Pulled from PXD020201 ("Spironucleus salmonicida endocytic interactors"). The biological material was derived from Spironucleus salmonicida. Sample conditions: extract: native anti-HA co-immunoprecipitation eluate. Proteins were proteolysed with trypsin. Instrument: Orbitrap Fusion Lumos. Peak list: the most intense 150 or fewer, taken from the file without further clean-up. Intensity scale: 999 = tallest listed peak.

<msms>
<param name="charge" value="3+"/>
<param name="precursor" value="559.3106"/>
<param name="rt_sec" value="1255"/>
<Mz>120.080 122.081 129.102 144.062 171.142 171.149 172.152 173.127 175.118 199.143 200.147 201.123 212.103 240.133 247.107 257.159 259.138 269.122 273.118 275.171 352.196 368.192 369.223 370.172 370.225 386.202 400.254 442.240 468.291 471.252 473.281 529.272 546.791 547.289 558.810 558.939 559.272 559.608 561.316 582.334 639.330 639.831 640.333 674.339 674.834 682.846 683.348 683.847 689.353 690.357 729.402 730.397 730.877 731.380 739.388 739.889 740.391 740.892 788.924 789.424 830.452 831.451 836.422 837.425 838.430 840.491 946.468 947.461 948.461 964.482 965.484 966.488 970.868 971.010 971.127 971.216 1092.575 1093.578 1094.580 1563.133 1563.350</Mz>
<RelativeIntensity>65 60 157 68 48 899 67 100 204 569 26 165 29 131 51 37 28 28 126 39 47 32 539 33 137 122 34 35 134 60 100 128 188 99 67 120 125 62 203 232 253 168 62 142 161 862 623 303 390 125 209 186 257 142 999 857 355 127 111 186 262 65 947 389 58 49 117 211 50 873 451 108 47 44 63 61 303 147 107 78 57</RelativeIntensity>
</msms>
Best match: VVISGQKQFESANIR, probability 99%
Theoretical neutral mass: 1674.9053 Da
Precursor mass error: +2.8 ppm
Bond coverage: 10 of 14
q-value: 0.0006
Source protein: ClpB protein (SS50377_15700, V6LIM3)
Interpreted peaks:
y1	175.118
y4	473.281
y6	689.353
y7	836.422
y8	964.482
y9	1092.575
y9^2	546.791
y11^2	639.330
y12^2	682.846
y13^2	739.388
y14^2	788.924
b2	199.143
b8	840.491
y8-H2O	946.468
y8-NH3	947.461
y12-NH3^2	674.339
y13-NH3^2	730.877
a2	171.149
int(IS-CO)	173.127
int(IS)	201.123
int(QK)	257.159
int(SGQ)	273.118
int(ISGQ)	386.202
int(GQKQ)	442.240
immonium F	120.080
a2 13C	172.152
b2 13C	200.147
y9^2 13C	547.289
y11^2 13C	639.831
y11^2 13C2	640.333
y12^2 13C	683.348
y12^2 13C2	683.847
y6 13C	690.357
y13-NH3^2 13C	731.380
y13^2 13C	739.889
y13^2 13C2	740.391
y13^2 13C3	740.892
y14^2 13C	789.424
y7 13C	837.425
y7 13C2	838.430
y8-NH3 13C	948.461
y8 13C	965.484
y8 13C2	966.488
y9 13C	1093.578
y9 13C2	1094.580
Likely also present: GTQTFNVPPR (2+), giving y3 369.223, y4 468.291, y5 582.334, y6 729.402, y7 830.452